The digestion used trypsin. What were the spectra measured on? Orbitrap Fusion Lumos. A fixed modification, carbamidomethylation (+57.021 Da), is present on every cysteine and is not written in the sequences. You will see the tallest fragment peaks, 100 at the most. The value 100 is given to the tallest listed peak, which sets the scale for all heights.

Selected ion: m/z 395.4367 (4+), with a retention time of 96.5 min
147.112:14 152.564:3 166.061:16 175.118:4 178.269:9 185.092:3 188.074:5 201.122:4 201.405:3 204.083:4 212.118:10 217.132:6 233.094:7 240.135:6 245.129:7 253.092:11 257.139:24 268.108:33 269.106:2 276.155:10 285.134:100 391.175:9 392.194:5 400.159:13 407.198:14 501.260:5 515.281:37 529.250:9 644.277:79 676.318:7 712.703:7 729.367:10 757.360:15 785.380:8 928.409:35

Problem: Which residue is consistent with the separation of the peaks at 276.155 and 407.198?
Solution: Delta = 131.043; match: methionine (M) (residue mass 131.040).

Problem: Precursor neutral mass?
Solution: With 1.00728 as the proton mass, (m/z − 1.00728) × 4 = 1577.718 Da.

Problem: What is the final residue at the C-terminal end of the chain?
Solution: Lysine (K).

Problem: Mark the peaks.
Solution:
  147.112 y1+ +K
  276.155 y2+ +E
  407.198 y3+ +M
  285.134 b2+ +FH
  529.250 b4+ +PF
  676.318 b5+ +F
  928.409 b7+ +HD
  257.139 a2+
  501.260 a4+
  391.175 p-NH3++++
  217.132 int. PF-CO
  245.129 int. PF
  253.092 int. HD
  392.194 int. PFF
  400.159 int. FHD

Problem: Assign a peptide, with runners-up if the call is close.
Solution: {"FHPFFHDLMMEK": "confident, 99%"}

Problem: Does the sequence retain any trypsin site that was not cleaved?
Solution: No.